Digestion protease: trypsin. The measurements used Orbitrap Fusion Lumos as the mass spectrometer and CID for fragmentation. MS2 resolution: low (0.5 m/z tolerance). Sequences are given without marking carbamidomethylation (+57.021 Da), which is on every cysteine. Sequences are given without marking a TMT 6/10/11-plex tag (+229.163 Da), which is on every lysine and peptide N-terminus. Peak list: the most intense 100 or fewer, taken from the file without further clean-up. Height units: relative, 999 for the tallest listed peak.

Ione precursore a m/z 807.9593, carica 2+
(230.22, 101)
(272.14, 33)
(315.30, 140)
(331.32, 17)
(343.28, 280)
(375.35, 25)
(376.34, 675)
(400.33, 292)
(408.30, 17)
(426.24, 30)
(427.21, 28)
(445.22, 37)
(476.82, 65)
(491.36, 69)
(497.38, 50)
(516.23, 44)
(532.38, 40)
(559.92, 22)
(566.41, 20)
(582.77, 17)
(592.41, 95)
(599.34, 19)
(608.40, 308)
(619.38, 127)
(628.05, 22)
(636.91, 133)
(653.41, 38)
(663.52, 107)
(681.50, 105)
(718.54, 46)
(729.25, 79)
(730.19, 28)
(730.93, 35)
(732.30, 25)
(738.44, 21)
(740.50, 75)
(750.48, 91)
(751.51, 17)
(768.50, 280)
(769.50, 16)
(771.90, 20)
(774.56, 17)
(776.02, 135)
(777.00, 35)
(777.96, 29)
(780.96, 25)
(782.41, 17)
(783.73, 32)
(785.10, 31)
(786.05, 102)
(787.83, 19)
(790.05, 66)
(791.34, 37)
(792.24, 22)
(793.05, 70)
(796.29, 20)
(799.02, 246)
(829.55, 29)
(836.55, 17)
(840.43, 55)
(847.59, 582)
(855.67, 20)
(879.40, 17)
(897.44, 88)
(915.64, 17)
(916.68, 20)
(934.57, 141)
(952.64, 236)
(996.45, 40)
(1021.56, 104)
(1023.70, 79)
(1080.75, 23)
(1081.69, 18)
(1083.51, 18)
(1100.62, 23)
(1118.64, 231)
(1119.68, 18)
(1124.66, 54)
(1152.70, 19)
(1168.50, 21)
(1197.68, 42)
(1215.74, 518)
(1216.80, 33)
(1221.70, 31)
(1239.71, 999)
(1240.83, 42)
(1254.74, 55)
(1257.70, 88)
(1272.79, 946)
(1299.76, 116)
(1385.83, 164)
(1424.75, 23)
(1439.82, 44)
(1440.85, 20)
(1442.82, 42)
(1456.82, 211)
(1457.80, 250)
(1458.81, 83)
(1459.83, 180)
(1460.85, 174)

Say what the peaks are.
376.34 y1, 491.36 y2, 592.41 y3, 750.48 y5, 847.59 y6, 934.57 y7, 1021.56 y8, 1118.64 y9, 559.92 y9^2, 1215.74 y10, 608.40 y10^2, 1272.79 y11, 636.91 y11^2, 343.28 b1, 400.33 b2, 497.38 b3, 681.50 b5, 768.50 b6, 952.64 b8, 1023.70 b9, 1124.66 b10, 1239.71 b11, 829.55 y6-18, 1100.62 y9-18, 1197.68 y10-18, 1254.74 y11-18, 1221.70 b11-18, 315.30 a1, 653.41 a5, 740.50 a6, 663.52 y4 or b5-18, 799.02 parent-18^2, 769.50 b6 iso1, 1119.68 y9 iso1, 1216.80 y10 iso1, 1240.83 b11 iso1

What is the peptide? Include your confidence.
IGPPSSPSATDK
P(correct): 99%
Not ruled out: none found

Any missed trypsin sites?
Count: 0.